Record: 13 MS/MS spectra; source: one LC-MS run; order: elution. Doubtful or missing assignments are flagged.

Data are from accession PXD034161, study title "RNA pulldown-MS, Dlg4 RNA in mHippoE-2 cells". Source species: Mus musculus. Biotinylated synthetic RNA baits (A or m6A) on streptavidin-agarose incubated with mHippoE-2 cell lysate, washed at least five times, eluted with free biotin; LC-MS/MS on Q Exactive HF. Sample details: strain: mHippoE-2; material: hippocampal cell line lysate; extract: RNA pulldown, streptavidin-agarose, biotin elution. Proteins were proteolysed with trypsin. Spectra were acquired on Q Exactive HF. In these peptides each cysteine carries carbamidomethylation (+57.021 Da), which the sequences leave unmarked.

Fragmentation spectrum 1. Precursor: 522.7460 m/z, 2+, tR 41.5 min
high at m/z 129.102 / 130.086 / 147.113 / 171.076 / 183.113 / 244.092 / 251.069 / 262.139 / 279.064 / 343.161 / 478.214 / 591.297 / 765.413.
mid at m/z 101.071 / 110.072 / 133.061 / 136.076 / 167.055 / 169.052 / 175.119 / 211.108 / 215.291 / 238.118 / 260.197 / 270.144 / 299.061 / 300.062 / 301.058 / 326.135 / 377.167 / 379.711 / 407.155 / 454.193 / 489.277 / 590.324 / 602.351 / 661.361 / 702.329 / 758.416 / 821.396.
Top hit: unassigned

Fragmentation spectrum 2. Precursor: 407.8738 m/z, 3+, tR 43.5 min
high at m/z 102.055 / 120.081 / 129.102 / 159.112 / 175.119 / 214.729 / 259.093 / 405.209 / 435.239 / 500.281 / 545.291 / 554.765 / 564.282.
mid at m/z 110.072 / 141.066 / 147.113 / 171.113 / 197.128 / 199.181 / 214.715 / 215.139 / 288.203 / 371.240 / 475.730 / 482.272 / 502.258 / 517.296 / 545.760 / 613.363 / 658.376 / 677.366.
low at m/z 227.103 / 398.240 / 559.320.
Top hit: no confident match
Part of the spectrum fits: KISSELEM(ox)LR, 3+, precursor 407.89. Ions: y(1) at 175.119; y(2) at 288.203; y(3) at 435.239; b(5) at 545.291; y(4) at 564.282; b(6) at 658.376; y(5) at 677.366

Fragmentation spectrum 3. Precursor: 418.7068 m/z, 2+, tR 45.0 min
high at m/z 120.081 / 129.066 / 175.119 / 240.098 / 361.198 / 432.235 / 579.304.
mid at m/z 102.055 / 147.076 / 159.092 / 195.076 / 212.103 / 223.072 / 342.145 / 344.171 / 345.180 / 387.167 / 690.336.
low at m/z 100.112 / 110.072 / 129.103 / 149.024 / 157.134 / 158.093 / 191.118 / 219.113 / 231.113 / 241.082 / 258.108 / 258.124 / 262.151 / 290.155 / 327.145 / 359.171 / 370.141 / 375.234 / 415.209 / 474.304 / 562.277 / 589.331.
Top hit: unknown

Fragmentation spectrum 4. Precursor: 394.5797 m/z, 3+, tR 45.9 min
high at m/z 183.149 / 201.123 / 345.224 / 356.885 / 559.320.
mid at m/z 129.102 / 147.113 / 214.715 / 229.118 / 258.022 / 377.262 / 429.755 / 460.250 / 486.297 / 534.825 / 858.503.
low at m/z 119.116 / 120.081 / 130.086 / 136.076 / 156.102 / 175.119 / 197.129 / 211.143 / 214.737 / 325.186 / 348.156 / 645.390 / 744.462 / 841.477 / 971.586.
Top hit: LPLALNPTKSK
How sure: fairly confident
Modifications: none
Assigned peaks: y(1)-H2O at 129.102; y(1)-NH3 at 130.086; y(1) at 147.113; a(2) at 183.149; b(2) at 211.143; int LNP at 325.186; y(10) 3+ at 356.885; y(8) 2+ at 429.755; y(9) 2+ at 486.297; y(10) 2+ at 534.825; y(8)-NH3 at 841.477; y(8) at 858.503; y(9) at 971.586

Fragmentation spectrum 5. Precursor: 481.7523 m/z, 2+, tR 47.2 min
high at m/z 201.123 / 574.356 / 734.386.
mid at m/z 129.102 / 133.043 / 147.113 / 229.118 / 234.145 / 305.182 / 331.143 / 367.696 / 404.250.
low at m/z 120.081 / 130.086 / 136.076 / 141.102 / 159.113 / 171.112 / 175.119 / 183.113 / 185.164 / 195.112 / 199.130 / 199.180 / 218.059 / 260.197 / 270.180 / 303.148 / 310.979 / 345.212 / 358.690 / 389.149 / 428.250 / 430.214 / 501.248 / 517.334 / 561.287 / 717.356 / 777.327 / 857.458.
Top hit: unknown

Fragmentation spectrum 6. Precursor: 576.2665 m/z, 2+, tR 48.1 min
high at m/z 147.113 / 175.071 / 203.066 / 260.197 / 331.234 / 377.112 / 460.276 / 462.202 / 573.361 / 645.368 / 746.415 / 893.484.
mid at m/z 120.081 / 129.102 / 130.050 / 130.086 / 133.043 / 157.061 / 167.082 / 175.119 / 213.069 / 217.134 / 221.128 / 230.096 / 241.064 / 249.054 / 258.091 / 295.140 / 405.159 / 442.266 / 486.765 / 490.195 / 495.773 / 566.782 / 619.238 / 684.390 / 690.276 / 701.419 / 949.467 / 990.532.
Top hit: none found

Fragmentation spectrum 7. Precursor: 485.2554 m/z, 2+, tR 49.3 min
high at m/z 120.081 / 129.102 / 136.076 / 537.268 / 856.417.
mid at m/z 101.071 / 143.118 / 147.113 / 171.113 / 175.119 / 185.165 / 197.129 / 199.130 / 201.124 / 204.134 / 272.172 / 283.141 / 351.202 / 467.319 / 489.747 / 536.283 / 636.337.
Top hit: not identified

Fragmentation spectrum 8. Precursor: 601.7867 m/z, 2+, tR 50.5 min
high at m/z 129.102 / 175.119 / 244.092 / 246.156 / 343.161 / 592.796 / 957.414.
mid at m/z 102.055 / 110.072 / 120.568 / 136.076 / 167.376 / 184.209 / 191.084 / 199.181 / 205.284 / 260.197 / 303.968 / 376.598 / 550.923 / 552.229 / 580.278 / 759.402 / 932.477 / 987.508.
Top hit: unassigned

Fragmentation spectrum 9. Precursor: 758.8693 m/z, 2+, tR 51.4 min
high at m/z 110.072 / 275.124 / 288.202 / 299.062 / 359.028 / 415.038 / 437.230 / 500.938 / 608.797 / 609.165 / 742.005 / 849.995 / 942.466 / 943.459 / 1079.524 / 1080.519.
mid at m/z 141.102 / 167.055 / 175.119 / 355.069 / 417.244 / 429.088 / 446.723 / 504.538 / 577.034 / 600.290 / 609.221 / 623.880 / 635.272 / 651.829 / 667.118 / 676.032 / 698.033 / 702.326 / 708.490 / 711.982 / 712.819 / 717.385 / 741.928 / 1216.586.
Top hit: unidentified

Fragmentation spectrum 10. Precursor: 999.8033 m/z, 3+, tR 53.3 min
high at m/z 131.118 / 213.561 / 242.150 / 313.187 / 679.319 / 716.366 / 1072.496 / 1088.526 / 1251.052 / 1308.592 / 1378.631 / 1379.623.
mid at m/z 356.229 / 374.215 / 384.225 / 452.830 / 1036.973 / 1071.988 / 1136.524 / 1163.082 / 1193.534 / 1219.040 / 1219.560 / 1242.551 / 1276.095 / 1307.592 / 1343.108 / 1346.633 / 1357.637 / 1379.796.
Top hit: none found
Part of the spectrum fits: LQAALDNEAGGRPAM(ox)EPGNGSLDLGGDAAGR, 3+, precursor 999.48. Ions: b(2) at 242.150; b(3) at 313.187; y(4) at 374.215; b(4) at 384.225; y(8) at 716.366; y(12) at 1088.526

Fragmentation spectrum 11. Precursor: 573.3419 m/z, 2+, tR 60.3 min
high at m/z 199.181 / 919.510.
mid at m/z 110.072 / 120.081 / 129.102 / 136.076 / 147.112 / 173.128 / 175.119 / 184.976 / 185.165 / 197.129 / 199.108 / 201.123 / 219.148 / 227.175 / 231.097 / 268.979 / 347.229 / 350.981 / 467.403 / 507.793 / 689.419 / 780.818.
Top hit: unknown

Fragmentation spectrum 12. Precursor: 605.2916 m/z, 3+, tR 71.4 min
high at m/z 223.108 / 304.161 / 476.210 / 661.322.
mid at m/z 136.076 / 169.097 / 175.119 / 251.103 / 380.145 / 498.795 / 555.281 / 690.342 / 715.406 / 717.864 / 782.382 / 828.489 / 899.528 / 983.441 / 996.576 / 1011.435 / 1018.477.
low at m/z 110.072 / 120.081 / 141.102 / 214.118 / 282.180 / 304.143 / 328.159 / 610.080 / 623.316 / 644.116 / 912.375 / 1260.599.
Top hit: no reliable match

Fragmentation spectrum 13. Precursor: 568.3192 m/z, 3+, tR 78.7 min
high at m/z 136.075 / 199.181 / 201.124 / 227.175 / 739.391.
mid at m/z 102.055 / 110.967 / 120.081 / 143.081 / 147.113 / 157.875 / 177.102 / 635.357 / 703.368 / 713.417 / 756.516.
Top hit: LLAAEAEELKPLFMK
How sure: fairly confident
Modifications: none
Assigned peaks: imm(E) at 102.055; imm(F) at 120.081; int AA at 143.081; y(1) at 147.113; a(2) at 199.181; b(2) at 227.175; y(5) at 635.357; y(12) 2+ at 703.368